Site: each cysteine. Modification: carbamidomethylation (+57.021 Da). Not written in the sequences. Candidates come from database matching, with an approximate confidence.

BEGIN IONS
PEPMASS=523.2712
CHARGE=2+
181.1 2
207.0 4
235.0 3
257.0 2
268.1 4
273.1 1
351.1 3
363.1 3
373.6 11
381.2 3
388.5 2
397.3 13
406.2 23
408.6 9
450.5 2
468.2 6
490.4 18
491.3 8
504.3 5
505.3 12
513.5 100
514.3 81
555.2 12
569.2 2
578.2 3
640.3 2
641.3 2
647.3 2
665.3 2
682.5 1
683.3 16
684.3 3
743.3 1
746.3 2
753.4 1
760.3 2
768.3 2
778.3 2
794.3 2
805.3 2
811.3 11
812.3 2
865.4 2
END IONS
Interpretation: SFQQSSLSR[Label:13C(6)], high
Mods: a heavy SILAC label on R9; Formula: C37[13C]6H70N14O16; Monoisotopic mass: 1044.5296 Da; Mass error: -1.6 ppm; Share of listed intensity explained: 29%; Bonds covered: 7 of 8; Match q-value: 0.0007; Observed mass: 1044.528 Da
Fragment assignments:
y1 181.1
a2 207.0
b2 235.0
y2 268.1
b3 363.1
y3 381.2
y7-H2O 2+ 397.3
y7 2+ 406.2
y4 468.2
y5 555.2
b5 578.2
b6 665.3
y6 683.3
y6 iso1 684.3
b7 778.3
y7 811.3
y7 iso1 812.3
b8 865.4

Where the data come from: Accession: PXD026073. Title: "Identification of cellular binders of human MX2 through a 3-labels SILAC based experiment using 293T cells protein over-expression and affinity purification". Taxonomy: Homo sapiens. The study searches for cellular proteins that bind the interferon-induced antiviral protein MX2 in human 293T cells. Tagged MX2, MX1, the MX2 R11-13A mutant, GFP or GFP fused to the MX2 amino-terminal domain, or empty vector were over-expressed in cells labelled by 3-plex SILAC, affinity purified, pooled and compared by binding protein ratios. Recorded for this sample: strain: 293T; material: cell lysate; extract: streptavidin affinity purification. Proteins were cut into peptides with trypsin. Instrument: LTQ Orbitrap Velos. Fragment tolerance: 0.5 m/z.